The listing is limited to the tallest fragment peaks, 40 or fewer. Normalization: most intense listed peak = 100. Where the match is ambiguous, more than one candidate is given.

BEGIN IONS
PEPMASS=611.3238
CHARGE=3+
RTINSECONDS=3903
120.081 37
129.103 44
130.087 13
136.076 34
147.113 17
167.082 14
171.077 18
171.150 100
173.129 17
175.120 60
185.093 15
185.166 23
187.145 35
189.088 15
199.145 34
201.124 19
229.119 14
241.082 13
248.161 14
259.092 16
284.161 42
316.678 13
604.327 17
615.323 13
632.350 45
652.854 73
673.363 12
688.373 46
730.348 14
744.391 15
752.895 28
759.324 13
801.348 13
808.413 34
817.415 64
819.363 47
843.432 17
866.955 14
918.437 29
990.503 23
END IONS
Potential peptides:
  VVEEAPSIFLDAETRR (high, 99%)
Monoisotopic mass: 1830.9476 Da
Mass error: +1.1 ppm
Bonds covered: 8 of 15
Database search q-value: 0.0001
Protein match: Propionyl-CoA carboxylase alpha chain, mitochondrial (PCCA, P05165)
Fragment matches: y1 = 175.120 | y5 = 632.350 | y5^2+ = 316.678 | y10^2+ = 604.327 | y11^2+ = 652.854 | y12^2+ = 688.373 | y13^2+ = 752.895 | y14^2+ = 817.415 | y15^2+ = 866.955 | b2 = 199.145 | y5-NH3 = 615.323 | y6-NH3 = 730.348 | y7-NH3 = 843.432 | y8-NH3 = 990.503 | y14-H2O^2+ = 808.413 | a2 = 171.150 | int PS-H2O = 167.082 | int SI-CO = 173.129 | int PS = 185.093 | int SI = 201.124 | int VE = 229.119 | int EE-H2O = 241.082 | int EE = 259.092 | imm. F = 120.081

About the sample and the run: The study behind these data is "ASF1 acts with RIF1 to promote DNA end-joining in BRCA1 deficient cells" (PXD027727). Material from Homo sapiens was analysed. Conditions of this sample: strain: HEK293T; material: cells; genotype: SFB tag knock-in at endogenous RIF1 N-terminus; treatment: bait: SFB-RIF1; extract: soluble fraction, tandem affinity purification. Peptides were produced with trypsin as the protease. Mass spectrometer Q Exactive HF, fragmentation HCD.